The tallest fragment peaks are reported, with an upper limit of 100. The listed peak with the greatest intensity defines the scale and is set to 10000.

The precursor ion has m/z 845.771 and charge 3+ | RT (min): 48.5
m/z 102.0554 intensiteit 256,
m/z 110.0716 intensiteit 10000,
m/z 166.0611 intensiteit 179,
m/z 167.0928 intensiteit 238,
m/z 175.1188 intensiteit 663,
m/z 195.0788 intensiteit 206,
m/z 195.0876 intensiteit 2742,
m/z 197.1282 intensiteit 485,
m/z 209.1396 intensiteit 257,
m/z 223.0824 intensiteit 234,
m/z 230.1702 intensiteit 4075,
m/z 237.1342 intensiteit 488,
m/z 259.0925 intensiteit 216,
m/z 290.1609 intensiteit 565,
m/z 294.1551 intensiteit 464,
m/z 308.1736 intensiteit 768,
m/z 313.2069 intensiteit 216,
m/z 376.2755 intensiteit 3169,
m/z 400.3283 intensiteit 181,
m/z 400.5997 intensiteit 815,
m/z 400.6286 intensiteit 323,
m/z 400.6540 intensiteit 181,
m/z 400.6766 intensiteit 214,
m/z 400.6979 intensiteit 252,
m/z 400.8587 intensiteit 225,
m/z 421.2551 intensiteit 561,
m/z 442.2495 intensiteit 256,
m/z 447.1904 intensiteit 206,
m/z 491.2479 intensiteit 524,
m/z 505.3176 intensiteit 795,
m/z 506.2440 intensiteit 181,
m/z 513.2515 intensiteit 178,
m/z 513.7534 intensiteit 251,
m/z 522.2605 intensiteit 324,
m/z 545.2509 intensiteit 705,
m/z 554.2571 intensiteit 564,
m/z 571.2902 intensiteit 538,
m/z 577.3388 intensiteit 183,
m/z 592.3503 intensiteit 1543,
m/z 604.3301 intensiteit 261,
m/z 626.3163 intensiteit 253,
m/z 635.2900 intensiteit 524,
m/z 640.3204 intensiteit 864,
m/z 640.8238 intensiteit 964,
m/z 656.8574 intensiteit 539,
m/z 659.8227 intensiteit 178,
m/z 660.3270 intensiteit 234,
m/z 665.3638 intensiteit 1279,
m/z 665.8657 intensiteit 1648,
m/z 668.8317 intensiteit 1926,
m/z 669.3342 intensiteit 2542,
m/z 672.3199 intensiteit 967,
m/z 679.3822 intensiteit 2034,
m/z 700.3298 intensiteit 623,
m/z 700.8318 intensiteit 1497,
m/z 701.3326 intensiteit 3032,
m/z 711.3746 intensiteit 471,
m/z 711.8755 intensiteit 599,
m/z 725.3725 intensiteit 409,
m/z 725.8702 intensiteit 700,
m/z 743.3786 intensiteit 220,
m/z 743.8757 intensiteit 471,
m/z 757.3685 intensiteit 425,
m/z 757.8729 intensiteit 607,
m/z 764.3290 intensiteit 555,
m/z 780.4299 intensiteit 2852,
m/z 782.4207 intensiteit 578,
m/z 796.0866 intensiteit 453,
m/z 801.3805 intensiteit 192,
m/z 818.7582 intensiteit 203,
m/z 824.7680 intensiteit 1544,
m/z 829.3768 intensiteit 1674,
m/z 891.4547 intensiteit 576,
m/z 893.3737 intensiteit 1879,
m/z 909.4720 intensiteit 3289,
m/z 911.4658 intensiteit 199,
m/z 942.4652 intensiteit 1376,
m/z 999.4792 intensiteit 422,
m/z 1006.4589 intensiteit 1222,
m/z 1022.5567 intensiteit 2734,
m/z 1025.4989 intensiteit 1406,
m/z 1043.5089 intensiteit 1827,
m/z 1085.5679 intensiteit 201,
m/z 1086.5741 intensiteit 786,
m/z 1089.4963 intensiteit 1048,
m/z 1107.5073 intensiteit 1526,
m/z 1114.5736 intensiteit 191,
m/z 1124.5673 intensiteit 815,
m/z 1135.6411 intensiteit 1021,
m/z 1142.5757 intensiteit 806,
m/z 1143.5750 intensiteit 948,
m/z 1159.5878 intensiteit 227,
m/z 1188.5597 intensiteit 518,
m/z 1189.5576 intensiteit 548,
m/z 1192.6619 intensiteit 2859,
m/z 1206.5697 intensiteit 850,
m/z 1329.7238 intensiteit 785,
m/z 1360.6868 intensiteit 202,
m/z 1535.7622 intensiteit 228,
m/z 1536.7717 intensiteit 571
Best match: (tmt)-M(ox)EEEELTVHGLLETSSEK(tmt) (confidence 99%)
Molecular formula: C102[13C]8H181N23[15N]2O40S | Matched intensity: 69% | Bonds covered: 16 of 17 | From protein: Transforming, acidic coiled-coil containing protein 1 (Tacc1, A0ABK0LGK2) | Measured neutral mass: 2534.291 Da
Fragment annotation:
imm. H	110.0716
cleaved tag	230.1702
y6	909.4720
y1	376.2755
y9	1192.6619
y5	780.4299
internal-HG	195.0876
y7	1022.5567
y4	679.3822
b5	893.3737
b7-CH4SO	1043.5089
b5-CH4SO	829.3768
y10++ M+1	665.8657
y3	592.3503
b7	1107.5073
b10++	700.8318
b6-CH4SO	942.4652
y10++	665.3638
b6	1006.4589
b7-H2O	1089.4963
y8	1135.6411
b9++	672.3199
b8-CH4SO M+1	1143.5750
b8	1206.5697
b8-CH4SO	1142.5757
y2	505.3176
y10	1329.7238
internal-HGL	308.1736
b4-CH4SO	700.3298
b11++ M+1	757.8729
y6-H2O	891.4547
internal-HGLL	421.2551
b4	764.3290
b8-H2O M+1	1189.5576
b3-CH4SO	571.2902
b3	635.2900
b8-H2O	1188.5597
internal-VH	237.1342
internal-VHG	294.1551
b11++	757.3685
internal-VH-CO	209.1396
imm. E	102.0554
b2-CH4SO	442.2495
internal-HG-CO	167.0928
internal-EE	259.0925
b2	506.2440

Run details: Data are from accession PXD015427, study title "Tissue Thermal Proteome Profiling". Origin (species): Rattus norvegicus. The sample was digested using trypsin. Spectra were acquired by HCD fragmentation; the instrument was Q Exactive.